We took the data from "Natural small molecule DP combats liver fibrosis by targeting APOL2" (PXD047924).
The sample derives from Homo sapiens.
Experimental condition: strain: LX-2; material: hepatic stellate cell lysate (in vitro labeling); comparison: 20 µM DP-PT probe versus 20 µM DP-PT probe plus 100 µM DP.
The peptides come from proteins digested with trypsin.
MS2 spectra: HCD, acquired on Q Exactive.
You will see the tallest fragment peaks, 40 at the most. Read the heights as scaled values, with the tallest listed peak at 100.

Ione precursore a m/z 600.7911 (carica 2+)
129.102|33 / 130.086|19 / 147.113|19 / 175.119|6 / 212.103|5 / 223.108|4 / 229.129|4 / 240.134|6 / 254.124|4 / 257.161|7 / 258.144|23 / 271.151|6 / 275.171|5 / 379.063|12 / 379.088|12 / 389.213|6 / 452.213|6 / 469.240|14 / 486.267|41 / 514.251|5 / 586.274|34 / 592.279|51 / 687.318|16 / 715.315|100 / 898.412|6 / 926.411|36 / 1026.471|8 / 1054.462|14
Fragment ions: 129.102 is y1-H2O; 130.086 is y1-NH3; 147.113 is y1; 212.103 is internal PN; 254.124 is b2-NH3; 257.161 is y2-H2O; 258.144 is y2-NH3; 271.151 is b2; 275.171 is y2; 389.213 is y3; 469.240 is y4-NH3; 486.267 is y4; 586.274 is b4; 592.279 is parent-NH3++; 687.318 is a5; 715.315 is b5; 898.412 is a7; 926.411 is b7; 1026.471 is a8; 1054.462 is b8
Suggested sequence: NRWEEPNQK, 99%
Mods: none
Molecular formula: C51H77N17O17
Explained intensity: 89%
Source protein: Complement C3 (C3, Q2UVX4)
Residues: 1217-1225
Observed mass: 1199.568 Da
Residues the ladder does not order: N1-R2, W3-E4